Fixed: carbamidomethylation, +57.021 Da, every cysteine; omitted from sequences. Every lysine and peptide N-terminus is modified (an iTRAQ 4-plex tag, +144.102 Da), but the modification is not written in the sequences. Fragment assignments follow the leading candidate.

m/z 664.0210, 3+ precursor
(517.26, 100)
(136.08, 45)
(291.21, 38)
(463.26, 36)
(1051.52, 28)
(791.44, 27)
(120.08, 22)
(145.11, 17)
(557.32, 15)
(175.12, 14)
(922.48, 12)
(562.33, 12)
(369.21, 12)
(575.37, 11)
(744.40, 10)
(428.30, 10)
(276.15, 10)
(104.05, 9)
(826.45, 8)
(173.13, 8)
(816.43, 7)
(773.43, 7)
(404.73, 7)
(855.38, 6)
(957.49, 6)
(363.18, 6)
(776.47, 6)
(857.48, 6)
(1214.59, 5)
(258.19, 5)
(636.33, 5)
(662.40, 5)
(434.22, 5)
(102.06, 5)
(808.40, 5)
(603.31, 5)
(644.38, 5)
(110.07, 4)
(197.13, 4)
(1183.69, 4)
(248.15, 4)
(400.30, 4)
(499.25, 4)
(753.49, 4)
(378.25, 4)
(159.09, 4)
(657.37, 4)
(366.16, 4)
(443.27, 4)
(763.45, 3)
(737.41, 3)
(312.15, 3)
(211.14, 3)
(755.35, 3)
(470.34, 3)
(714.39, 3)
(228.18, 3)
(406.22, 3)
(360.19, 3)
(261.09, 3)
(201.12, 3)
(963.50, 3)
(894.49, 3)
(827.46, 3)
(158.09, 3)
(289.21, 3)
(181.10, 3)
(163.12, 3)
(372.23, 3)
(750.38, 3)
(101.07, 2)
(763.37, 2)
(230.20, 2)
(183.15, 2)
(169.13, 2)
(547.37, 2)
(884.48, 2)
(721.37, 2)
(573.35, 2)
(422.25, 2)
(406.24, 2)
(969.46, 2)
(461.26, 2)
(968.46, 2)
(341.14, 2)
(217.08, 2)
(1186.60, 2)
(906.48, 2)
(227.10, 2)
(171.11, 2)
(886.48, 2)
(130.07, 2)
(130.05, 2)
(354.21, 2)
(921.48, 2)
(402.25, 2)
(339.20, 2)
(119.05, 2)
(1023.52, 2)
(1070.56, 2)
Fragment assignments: 136.08: imm Y; 291.21: y1; 463.26: y3; 1051.52: b8; 791.44: b6; 120.08: imm F; 145.11: cleaved tag; 922.48: b7; 562.33: y4; 575.37: b4; 428.30: b3; 104.05: imm M; 173.13: TV-CO internal; 773.43: b6-H2O; 776.47: y6; 1214.59: b9; 258.19: b1; 662.40: b5; 102.06: imm E; 644.38: b5-H2O; 400.30: a3; 763.45: a6; 261.09: EM internal; 201.12: TV internal; 894.49: a7; 230.20: a1; 547.37: a4; 406.24: y2; 461.26: y7-H2O^2; 217.08: SE internal; 1186.60: a9; 171.11: GL internal; 1023.52: a8
Putative peptide: IGLFSEMEYITVGDK - firm
Modified residues: only the fixed ones | Theoretical neutral mass: 1989.0373 Da | Share of listed intensity explained: 48% | Source protein: Cilia-and flagella-associated protein 96 (Cfap96, Q3U1D9) | Residues: 13-27 | Observed mass: 1989.041 Da | Order not fixed by the main ion series: G2-L3, I10-T11

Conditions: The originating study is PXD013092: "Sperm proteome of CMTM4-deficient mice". Sample: Mus musculus. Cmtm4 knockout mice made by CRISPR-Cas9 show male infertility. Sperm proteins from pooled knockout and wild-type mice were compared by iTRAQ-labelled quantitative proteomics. Conditions of this sample: material: sperm; itraq mix: Cmtm4 knockout and wild type. Digestion enzyme: trypsin. Instrument of acquisition: Q Exactive.